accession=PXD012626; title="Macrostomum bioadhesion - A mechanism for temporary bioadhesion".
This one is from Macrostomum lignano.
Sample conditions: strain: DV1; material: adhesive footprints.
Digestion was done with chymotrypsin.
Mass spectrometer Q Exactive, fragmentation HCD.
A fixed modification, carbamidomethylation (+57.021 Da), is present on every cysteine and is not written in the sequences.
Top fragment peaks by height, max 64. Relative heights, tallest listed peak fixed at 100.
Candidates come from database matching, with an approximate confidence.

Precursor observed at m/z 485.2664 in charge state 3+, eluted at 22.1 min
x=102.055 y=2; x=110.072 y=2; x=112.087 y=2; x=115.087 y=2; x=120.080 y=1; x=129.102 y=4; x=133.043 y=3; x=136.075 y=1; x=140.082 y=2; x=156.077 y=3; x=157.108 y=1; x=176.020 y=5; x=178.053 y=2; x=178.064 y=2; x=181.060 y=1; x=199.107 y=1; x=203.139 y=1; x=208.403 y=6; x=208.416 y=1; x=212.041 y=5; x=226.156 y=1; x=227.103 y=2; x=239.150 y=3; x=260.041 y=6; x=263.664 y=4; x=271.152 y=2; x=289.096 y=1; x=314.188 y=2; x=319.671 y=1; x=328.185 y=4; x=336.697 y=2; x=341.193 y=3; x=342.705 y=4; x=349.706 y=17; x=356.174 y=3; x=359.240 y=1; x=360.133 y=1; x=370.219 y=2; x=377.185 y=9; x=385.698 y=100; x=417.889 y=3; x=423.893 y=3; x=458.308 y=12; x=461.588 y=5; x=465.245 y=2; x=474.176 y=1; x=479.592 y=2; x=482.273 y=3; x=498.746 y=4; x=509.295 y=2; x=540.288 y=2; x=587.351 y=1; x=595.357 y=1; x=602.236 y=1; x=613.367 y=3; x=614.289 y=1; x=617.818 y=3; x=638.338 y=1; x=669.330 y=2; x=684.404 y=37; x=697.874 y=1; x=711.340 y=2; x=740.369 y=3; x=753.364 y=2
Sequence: RNVREDPEVRIA
Est. probability: 99%
Modified residues: none
Elemental formula: C60H104N22O20
Monoisotopic mass: 1452.7797 Da
Explained intensity: 65%
Cleavages seen: 9 of 11
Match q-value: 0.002
Specificity: one end was not made by the enzyme
Annotation:
y2	203.14
y3	359.24
y4	458.31
y5	587.35
y6	684.40
y6(2+)	342.71
b2	271.15
b3	370.22
b4(2+)	263.66
b5(2+)	328.19
b6(2+)	385.70
b8(2+)	498.75
b4-NH3	509.30
b5-NH3	638.34
b5-NH3(2+)	319.67
b6-NH3	753.36
b6-NH3(2+)	377.19
b10-NH3(2+)	617.82
p-NH3(3+)	479.59
int(PE-CO)	199.11
int(PE)	227.10
int(PEVR)	482.27
int(PEVRI)	595.36
immonium E	102.06
immonium R-NH3	112.09